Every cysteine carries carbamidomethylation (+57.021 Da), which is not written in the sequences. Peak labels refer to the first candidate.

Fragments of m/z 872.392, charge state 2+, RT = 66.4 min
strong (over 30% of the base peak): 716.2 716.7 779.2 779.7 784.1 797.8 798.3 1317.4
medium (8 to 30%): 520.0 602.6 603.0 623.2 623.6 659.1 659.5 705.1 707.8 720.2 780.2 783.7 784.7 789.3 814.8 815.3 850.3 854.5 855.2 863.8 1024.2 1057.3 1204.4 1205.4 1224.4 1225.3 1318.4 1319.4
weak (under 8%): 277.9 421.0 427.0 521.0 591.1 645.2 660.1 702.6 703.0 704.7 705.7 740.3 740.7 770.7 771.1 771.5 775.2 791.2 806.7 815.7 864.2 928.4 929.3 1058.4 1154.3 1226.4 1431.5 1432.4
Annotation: b4 at 421.0; y3 at 427.0; b5 at 520.0; b5 13C at 521.0; b6 at 591.1; b11²⁺ at 602.6; b13²⁺ at 716.2; b7 at 720.2; y13²⁺ at 779.2; b8 at 791.2; b14²⁺ at 797.8; y14²⁺ at 814.8; b9 at 928.4; b9 13C at 929.3; y8 at 1024.2; b10 at 1057.3; b10 13C at 1058.4; b11 at 1204.4; b11 13C at 1205.4; y10 at 1224.4; y10 13C at 1225.3; b12 at 1317.4; b12 13C at 1318.4; b13 at 1431.5; b13 13C at 1432.4
Top hit: DAPHVAEAHEFINYM, very likely or DAPHVAEAHEFLNYM, long shot
Calculated mass: 1742.7723 Da | Cleavages seen: 13 of 14 | Observed mass: 1742.769 Da | Cleavage: one end was not made by the enzyme

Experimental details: Taxon: Rhizobium cf. leguminosarum. Experimental condition: material: whole cell lysate; treatment: sulfoquinovose. Proteins were proteolysed with trypsin. Acquired on LTQ Orbitrap Elite with CID. Low-resolution MS/MS; allow 0.5 m/z on fragment masses.